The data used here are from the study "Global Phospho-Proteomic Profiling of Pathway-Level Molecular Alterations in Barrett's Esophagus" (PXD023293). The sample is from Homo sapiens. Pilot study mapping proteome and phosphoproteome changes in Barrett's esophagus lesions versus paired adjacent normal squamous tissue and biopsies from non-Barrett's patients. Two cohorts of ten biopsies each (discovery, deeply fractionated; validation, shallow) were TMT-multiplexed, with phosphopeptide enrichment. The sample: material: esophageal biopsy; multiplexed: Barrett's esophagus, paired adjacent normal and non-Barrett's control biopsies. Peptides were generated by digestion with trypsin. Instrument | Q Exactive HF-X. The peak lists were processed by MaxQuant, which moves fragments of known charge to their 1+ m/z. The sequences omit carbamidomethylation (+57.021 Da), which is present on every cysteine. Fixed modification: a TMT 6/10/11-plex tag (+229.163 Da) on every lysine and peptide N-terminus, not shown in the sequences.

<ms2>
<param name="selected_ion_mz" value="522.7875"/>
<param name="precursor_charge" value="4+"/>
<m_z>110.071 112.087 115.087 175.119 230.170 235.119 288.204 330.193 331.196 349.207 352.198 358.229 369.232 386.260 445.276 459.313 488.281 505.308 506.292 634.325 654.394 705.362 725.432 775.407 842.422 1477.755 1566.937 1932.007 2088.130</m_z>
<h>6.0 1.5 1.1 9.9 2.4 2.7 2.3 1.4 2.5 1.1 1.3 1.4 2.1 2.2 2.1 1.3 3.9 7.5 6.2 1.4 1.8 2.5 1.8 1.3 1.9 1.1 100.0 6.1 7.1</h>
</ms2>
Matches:
  QPRPQETEEMKTR	0.90
Modified residues: only the fixed ones
Chemical formula: C82[13C]8H152N24[15N]2O28S
Explained intensity: 13%
Bonds covered: 3 of 12
Residues the ladder does not order: P2-R3, P4-T12
Labelled peaks: 175.12 -> y1, 2088.13 -> prec, 230.17 -> tag ion, 112.09 -> imm R-NH3, 358.23 -> b1, 1477.76 -> y10